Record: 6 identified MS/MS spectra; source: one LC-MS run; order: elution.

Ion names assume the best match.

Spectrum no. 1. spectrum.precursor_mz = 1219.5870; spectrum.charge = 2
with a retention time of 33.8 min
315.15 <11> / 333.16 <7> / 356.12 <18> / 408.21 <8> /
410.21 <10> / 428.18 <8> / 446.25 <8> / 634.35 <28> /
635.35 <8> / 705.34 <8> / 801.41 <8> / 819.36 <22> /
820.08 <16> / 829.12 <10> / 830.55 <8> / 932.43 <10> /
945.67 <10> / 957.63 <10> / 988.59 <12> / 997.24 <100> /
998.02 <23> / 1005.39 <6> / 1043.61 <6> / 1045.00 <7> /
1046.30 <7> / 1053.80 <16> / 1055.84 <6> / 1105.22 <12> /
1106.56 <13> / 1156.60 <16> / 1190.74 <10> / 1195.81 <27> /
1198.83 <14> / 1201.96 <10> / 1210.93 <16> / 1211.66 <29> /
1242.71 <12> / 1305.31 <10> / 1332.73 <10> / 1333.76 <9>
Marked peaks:
b4-H2O: 315.15
b4: 333.16
y4: 408.21
b5-H2O: 428.18
b5: 446.25
y6: 634.35
y6 isotope: 635.35
y7: 705.34
y8: 819.36
y9: 932.43
y20 2+: 997.24
y21 2+: 1053.80
Best hit: SSASLPGSNPPTSHSVLNAPESCAK, probability 0.90
Modified residues: none; Molecular formula: C101H164N30O38S; Intensity explained: 40%; From protein: NEDD4-binding protein 2-like 2 (N4bp2, F8VQG7)

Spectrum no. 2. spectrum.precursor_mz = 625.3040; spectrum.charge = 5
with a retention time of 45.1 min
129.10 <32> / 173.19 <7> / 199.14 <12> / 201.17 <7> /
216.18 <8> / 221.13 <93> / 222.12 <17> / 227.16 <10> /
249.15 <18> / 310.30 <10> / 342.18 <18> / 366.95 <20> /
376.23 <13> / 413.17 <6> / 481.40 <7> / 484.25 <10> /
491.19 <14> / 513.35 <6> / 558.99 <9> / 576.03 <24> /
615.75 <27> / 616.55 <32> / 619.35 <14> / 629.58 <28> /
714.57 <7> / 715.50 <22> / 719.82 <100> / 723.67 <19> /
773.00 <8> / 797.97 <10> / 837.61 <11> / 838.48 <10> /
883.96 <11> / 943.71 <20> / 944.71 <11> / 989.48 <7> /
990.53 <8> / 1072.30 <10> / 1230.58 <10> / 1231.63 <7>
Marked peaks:
a2: 221.13
b2: 249.15
y6 2+: 310.30
y7 2+ or b7 2+: 366.95
y4: 376.23
y9 2+: 481.40
y5: 491.19
y12 2+: 615.75
y6: 619.35
y18 3+: 629.58
y14 2+: 723.67
y15 2+: 773.00
y22 3+ or b22 3+: 797.97
y16 2+: 837.61
y18 2+: 943.71
b9: 989.48
y12: 1230.58
Best hit: TFPEDAAKEFTPDEVSKPTANDIKDGGSR, probability 0.90
Modified residues: none; Molecular formula: C134H208N36O50; Intensity explained: 46%; From protein: Ubiquitin carboxyl-terminal hydrolase 54 (Usp54, Q8BL06)

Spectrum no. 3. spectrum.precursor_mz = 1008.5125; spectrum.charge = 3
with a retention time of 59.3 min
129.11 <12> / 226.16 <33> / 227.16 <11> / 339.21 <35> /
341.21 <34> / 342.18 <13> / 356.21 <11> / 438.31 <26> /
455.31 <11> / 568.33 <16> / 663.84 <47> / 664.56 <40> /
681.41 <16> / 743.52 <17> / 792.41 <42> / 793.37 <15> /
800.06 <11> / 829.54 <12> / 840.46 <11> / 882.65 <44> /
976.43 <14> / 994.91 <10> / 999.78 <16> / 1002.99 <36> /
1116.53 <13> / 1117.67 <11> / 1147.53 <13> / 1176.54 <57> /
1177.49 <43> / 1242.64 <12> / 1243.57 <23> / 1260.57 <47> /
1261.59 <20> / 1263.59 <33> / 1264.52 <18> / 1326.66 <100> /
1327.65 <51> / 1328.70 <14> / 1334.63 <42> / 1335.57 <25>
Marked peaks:
y1-H2O or b2 2+: 129.11
b3-NH3: 339.21
b3: 356.21
b5-H2O: 568.33
y12 2+: 663.84
b13 2+: 743.52
b14 2+: 800.06
y7: 829.54
b15-H2O 2+: 840.46
y16 2+: 882.65
y10: 1116.53
y10 isotope: 1117.67
b10: 1147.53
b11-H2O: 1242.64
b11-NH3: 1243.57
b11: 1260.57
b11 isotope: 1261.59
y12: 1326.66
y12 isotope: 1327.65
y24 2+: 1334.63
Best hit: QKVTEECEEAIPQLVPIGETPDKENVK, probability 0.90
Modified residues: none; Molecular formula: C130H215N33O47S; Intensity explained: 52%; From protein: Ribosomal L1 domain-containing protein 1 (Rsl1d1, Q8BVY0)

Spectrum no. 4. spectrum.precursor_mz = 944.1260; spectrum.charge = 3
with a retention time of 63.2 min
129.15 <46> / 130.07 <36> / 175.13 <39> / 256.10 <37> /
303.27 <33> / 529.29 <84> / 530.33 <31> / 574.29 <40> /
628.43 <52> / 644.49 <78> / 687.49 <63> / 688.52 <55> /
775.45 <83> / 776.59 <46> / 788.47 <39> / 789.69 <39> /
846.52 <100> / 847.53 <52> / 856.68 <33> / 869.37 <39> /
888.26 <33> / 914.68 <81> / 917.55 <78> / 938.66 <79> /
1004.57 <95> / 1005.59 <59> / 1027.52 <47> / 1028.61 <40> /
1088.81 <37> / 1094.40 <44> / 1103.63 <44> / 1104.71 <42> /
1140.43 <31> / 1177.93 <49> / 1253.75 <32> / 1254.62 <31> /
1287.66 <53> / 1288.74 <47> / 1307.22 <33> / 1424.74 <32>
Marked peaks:
y1: 175.13
y2: 303.27
y4: 529.29
y4 isotope: 530.33
y5: 628.43
y11 2+: 644.49
y6: 775.45
y6 isotope: 776.59
y7: 846.52
y7 isotope: 847.53
y8: 917.55
y9: 1004.57
y9 isotope: 1005.59
y11: 1287.66
y11 isotope: 1288.74
Best hit: MSSEMQSLHSPLQSPWSAAFVPEKR, probability 0.90
Modified residues: none; Molecular formula: C124H192N34O38S2; Intensity explained: 46%; From protein: ORC ubiquitin ligase 1 (Obi1, G3X8V5)

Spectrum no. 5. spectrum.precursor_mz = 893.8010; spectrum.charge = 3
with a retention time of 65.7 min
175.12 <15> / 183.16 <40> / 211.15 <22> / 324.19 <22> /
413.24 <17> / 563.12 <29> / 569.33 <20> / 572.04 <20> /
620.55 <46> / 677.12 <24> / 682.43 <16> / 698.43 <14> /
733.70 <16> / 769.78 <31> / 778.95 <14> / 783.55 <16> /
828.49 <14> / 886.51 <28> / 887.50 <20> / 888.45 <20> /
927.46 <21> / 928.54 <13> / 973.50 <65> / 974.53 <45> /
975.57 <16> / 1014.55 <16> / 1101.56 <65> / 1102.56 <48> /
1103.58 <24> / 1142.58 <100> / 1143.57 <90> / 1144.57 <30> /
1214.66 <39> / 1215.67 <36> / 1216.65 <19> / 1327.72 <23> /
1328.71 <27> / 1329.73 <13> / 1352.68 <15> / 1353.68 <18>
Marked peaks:
y1: 175.12
y3: 413.24
b5: 569.33
b10 2+: 572.04
b11 2+: 620.55
b12 2+: 677.12
y6: 682.43
b6: 698.43
b13 2+: 733.70
y14 2+: 769.78
y7: 783.55
y8: 886.51
y8 isotope: 887.50
b8: 927.46
b8 isotope: 928.54
y9: 973.50
y9 isotope: 974.53
b9: 1014.55
y10: 1101.56
y10 isotope: 1102.56
b10: 1142.58
b10 isotope: 1143.57
y11: 1214.66
y11 isotope: 1215.67
y12: 1327.72
b12: 1352.68
Best hit: RLEGIENDSQPILLQSCTGLVTHR, probability 0.99
Modified residues: none; Molecular formula: C113H191N35O38S; Intensity explained: 74%; From protein: Supervillin (Svil, Q8K4L3)

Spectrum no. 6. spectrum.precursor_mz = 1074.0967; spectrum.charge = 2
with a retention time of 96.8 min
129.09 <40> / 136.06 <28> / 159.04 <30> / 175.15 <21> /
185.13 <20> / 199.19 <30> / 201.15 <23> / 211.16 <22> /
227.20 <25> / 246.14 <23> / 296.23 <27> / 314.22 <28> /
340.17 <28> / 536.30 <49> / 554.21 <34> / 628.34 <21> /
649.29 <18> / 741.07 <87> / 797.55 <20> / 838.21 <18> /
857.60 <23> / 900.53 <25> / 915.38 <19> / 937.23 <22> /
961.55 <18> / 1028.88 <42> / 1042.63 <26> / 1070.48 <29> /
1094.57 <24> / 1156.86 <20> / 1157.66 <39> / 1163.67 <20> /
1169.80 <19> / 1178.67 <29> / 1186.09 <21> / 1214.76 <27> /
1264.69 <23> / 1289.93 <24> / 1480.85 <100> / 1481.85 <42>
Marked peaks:
y1: 175.15
b5-H2O: 536.30
b5: 554.21
b6-H2O: 649.29
y13 2+: 741.07
y14 2+: 797.55
y8: 900.53
y10: 1157.66
y13: 1480.85
y13 isotope: 1481.85
Best hit: TFSFAIPLIEKLQGGLQER, probability 0.90
Modified residues: none; Molecular formula: C99H159N25O28; Intensity explained: 37%; From protein: Nucleolar RNA helicase 2 (Ddx21, Q9JIK5)

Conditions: The sample was taken from Mus musculus. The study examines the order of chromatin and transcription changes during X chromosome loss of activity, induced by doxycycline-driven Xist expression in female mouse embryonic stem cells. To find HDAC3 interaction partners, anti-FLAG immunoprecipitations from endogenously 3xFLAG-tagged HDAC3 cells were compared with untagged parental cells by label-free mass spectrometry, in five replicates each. The sample: strain: TX1072 female embryonic stem cell line or derived clone; material: embryonic stem cell nuclear extract; extract: anti-FLAG immunoprecipitation, on-bead digest. The proteins had been digested by trypsin. How were the spectra acquired? On Orbitrap Fusion, using HCD. Fragment masses are of low resolution, good to about 0.5 m/z.